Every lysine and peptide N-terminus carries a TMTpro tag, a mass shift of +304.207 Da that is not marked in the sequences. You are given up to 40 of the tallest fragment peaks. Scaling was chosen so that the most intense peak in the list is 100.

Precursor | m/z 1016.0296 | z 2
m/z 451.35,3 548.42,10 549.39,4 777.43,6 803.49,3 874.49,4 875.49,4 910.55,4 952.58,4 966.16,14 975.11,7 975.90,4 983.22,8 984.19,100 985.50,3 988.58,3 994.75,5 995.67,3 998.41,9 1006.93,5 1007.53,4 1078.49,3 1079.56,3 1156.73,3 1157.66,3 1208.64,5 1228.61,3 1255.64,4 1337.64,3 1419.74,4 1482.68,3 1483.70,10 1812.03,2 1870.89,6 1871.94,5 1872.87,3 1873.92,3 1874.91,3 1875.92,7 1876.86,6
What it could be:
1) TFSYAGFEM(+15.99)QPK via the M+1 peak [low, 40%]
2) another sequence or form [low, 60%]
Precursor neutral mass: 2030.045 Da (M+1 peak)
Explained peaks:
m/z 451.35,3 [y1+] 548.42,10 [y2+] 549.39,4 [y2+ M+1] 777.43,6 [unassigned] 803.49,3 [b4+] 874.49,4 [b5+] 875.49,4 [unassigned] 910.55,4 [unassigned] 952.58,4 [y5+] 966.16,14 [unassigned] 975.11,7 [unassigned] 975.90,4 [unassigned] 983.22,8 [unassigned] 984.19,100 [unassigned] 985.50,3 [unassigned] 988.58,3 [unassigned] 994.75,5 [unassigned] 995.67,3 [unassigned] 998.41,9 [unassigned] 1006.93,5 [unassigned] 1007.53,4 [unassigned] 1078.49,3 [b7+] 1079.56,3 [b7+ M+1] 1156.73,3 [y7+] 1157.66,3 [unassigned] 1208.64,5 [unassigned] 1228.61,3 [unassigned] 1255.64,4 [unassigned] 1337.64,3 [b9-NH3+] 1419.74,4 [unassigned] 1482.68,3 [b10+] 1483.70,10 [unassigned] 1812.03,2 [unassigned] 1870.89,6 [unassigned] 1871.94,5 [unassigned] 1872.87,3 [unassigned] 1873.92,3 [unassigned] 1874.91,3 [unassigned] 1875.92,7 [unassigned] 1876.86,6 [unassigned]

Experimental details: The sample was taken from Homo sapiens. Sample conditions: strain: HEK293T; material: cultured cells; extract: AHA-labelled newly synthesized proteins, streptavidin enrichment. The peptides come from proteins digested with trypsin. MS instrument: Orbitrap Fusion Lumos | fragmentation: CID. Fragment m/z values are accurate only to about 0.5.